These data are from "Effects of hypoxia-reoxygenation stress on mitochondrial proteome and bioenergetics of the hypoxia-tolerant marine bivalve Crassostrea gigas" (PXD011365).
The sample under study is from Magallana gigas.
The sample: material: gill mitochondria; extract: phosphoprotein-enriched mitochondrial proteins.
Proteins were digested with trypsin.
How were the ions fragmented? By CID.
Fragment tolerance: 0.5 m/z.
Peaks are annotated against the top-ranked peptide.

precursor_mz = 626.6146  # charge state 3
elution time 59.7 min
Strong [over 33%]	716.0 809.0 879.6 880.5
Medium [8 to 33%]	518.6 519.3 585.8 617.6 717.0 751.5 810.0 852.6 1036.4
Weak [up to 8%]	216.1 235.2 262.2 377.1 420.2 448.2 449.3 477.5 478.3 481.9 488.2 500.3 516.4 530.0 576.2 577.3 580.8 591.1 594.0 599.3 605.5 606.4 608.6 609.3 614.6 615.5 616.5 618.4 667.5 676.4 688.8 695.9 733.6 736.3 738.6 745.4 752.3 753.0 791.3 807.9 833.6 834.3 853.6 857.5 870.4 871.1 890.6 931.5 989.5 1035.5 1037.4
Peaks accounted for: 745.4 -> y6, 931.5 -> y7 +W, 667.5 -> y11++, 716.0 -> y12++ +P, 751.5 -> y13++ +A, 809.0 -> y14++ +D, 852.6 -> y15++ +S, 262.2 -> b2 +C[Propionamide]S, 377.1 -> b3 +D, 448.2 -> b4 +A, 695.9 -> b12++
Potential peptides:
  C[Propionamide]SDAPGC[Carbamidomethyl]GKWEQPMIK: fairly confident
Mods: propionamide on C1 and carbamidomethylation on C7
Error: -2.7 ppm
Intensity explained: 30%
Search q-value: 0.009